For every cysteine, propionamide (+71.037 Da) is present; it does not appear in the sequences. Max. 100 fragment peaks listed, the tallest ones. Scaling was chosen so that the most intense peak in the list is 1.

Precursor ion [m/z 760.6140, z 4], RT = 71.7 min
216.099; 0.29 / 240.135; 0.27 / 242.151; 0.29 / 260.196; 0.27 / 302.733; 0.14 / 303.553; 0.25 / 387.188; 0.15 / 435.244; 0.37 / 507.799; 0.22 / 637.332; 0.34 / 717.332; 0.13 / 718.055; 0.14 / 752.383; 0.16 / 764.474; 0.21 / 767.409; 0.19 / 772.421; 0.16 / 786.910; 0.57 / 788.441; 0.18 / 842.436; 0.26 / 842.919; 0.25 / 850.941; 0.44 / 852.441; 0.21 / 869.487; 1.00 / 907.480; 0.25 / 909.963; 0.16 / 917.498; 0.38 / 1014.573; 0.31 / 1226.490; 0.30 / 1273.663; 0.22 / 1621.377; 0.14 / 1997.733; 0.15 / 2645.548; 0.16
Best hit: EKEFEETM[Oxidation]DALQADIDQLEAEKAELK
Match confidence: 90%
PTMs: oxidation on M8
Formula: C129H207N31O51S
Precursor error: -0.3 ppm
Bonds covered: 8 of 25
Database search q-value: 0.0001
Protein: Dynactin subunit 1 (DCTN1, A0A3Q1LJA4)
Residues: 1047-1072
Taxon: Bos taurus
Stretches of unproven order: E1-E3, F4-A10, A13-I15, D16-L18, A20-E24, L25-K26
Explained peaks: 240.135 [b2-H2O]; 242.151 [internal-LQ]; 260.196 [y2]; 387.188 [b3]; 637.332 [y11++]; 786.910 [y14++]; 788.441 [y7]; 842.436 [y15-NH3++]; 850.941 [y15++]; 907.480 [y16++]; 917.498 [y8]; 1226.490 [b10]; 1273.663 [y11]

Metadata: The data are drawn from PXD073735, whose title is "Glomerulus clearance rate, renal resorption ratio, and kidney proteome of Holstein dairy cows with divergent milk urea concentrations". The sample material stems from Bos taurus. Sample details: strain: German Holstein; material: kidney cortex and medulla; medium: total mixed ration, 15% crude protein. Peptides were generated by digestion with trypsin. Spectra from Q Exactive HF.